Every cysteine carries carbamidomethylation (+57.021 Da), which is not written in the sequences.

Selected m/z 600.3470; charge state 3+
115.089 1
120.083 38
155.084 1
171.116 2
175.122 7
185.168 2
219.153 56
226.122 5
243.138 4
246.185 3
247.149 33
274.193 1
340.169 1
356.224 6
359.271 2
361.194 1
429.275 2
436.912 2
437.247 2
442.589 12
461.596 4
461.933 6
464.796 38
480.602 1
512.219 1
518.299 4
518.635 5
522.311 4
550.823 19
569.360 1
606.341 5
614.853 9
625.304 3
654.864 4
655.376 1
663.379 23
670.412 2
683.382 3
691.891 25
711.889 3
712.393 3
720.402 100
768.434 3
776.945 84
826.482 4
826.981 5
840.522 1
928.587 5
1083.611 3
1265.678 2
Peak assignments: 429.28 is y_8++, 928.59 is y_9 +A, 464.80 is y_9++, 522.31 is y_10++ +D, 550.82 is y_11++ +G, 614.85 is y_12++ +Q, 663.38 is y_13++ +P, 691.89 is y_14++ +G, 720.40 is y_15++ +G, 480.60 is y_15+++, 776.95 is y_16++ +I, 518.30 is y_16+++, 826.48 is y_17++ +V, 247.15 is b_2 +FV, 670.41 is y_6-NH3, 840.52 is y_8-NH3, 1083.61 is y_11-NH3, 606.34 is y_12-NH3++, 654.86 is y_13-NH3++, 683.38 is y_14-NH3++, 711.89 is y_15-NH3++, 768.43 is y_16-NH3++, 219.15 is a_2, 120.08 is immonium F, 518.64 is y_16+++ iso1, 712.39 is y_15-NH3++ iso1, 826.98 is y_17++ iso1
What it could be:
1. FVIGGPQGDAGLTGRKII, very strong
PTMs: none; Protein match: S-adenosylmethionine synthase isoform type-2 (MAT2A, P31153); Position in protein: 250-267; Neutral mass: 1798.019 Da; Residues whose order the peaks leave open: G11-I18

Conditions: Source species: Homo sapiens. The peptide ions were fragmented by HCD.